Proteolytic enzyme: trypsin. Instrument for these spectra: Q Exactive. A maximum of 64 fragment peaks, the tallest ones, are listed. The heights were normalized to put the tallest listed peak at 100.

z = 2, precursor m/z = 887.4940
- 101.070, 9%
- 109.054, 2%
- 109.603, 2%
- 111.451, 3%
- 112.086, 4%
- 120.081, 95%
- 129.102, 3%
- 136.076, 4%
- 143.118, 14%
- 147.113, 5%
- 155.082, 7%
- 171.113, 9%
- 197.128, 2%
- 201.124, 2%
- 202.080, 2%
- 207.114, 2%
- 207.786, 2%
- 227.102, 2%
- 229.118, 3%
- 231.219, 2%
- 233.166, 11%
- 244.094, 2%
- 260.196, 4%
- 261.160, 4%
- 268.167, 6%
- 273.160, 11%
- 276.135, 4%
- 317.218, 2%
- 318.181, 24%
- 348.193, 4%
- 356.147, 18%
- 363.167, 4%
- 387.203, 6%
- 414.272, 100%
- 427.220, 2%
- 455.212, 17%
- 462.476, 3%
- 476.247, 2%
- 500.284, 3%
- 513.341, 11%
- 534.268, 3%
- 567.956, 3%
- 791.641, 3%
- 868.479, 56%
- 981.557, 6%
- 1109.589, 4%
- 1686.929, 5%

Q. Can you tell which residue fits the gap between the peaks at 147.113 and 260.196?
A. The distance between the peaks is 113.083, which fits the residue mass of leucine or isoleucine (L/I), 113.084.

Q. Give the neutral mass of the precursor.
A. Neutral mass: 1772.973 Da; formula: (m/z − 1.00728) × 2.

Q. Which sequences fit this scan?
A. GIFLSFQIPEEVPGLK
P(correct): 99%
Runners-up: none

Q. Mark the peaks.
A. 101.070 [Imm-Q], 120.081 [Imm-F], 129.102 [y1-H2O], 143.118 [a2], 147.113 [y1], 155.082 [internal-PG], 171.113 [b2], 197.128 [internal-VP], 201.124 [internal-LS], 227.102 [internal-PE], 229.118 [internal-EV], 233.166 [internal-IF-CO], 260.196 [y2], 261.160 [internal-IF], 268.167 [internal-PGL], 276.135 [internal-FQ], 317.218 [y3], 318.181 [b3], 348.193 [internal-FLS], 356.147 [internal-PEE], 363.167 [internal-SFQ], 414.272 [y4], 455.212 [internal-PEEV], 476.247 [internal-LSFQ], 500.284 [b5-H2O], 513.341 [y5], 868.479 [y8], 981.557 [y9]

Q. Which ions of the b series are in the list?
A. b2 and b3.

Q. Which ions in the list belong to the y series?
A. y1, y2, y3, y4, y5, y8 and y9.

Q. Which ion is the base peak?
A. The peak at m/z 414.272 is the ion y4, which here means the last 4 residues (PGLK), charge 1+.

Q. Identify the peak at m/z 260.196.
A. The ion y2 accounts for m/z 260.196: the last 2 residues (LK), charge 1+.